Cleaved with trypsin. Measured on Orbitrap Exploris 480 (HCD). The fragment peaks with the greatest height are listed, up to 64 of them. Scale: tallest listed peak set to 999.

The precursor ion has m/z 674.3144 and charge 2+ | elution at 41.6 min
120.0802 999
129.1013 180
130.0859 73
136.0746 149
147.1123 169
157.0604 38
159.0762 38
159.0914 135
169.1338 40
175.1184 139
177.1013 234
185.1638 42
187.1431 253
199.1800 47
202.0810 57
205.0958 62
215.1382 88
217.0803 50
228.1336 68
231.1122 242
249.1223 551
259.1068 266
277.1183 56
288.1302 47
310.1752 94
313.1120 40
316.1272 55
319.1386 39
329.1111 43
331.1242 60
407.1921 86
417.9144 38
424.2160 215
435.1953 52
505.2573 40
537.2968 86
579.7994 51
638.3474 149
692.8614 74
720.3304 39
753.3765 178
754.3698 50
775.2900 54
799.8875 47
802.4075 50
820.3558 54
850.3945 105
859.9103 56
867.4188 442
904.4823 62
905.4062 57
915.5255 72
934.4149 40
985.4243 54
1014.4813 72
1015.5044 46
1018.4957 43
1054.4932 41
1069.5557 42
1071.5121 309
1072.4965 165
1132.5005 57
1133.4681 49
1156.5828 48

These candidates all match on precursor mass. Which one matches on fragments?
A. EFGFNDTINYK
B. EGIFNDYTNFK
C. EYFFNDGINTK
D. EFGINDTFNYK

Which one? A, EFGFNDTINYK.

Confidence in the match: firm
Assignments:
ion	m/z
immonium F	120.0802
y1-H2O+	129.1013
y1-NH3+	130.0859
immonium Y	136.0746
y1+	147.1123
int(FG-CO)	177.1013
int(TI-CO)	187.1431
int(FG)	205.0958
int(TI)	215.1382
int(DT)	217.0803
int(IN)	228.1336
a2+	249.1223
b2-H2O+	259.1068
b2+	277.1183
y2+	310.1752
int(NDT-H2O)	313.1120
b3-H2O+	316.1272
int(GFN)	319.1386
int(NDT)	331.1242
y3-NH3+	407.1921
y3+	424.2160
y4+	537.2968
y5+	638.3474
y6+	753.3765
y7-NH3+	850.3945
y7+	867.4188
y8+	1014.4813
y9-NH3+	1054.4932
y9+	1071.5121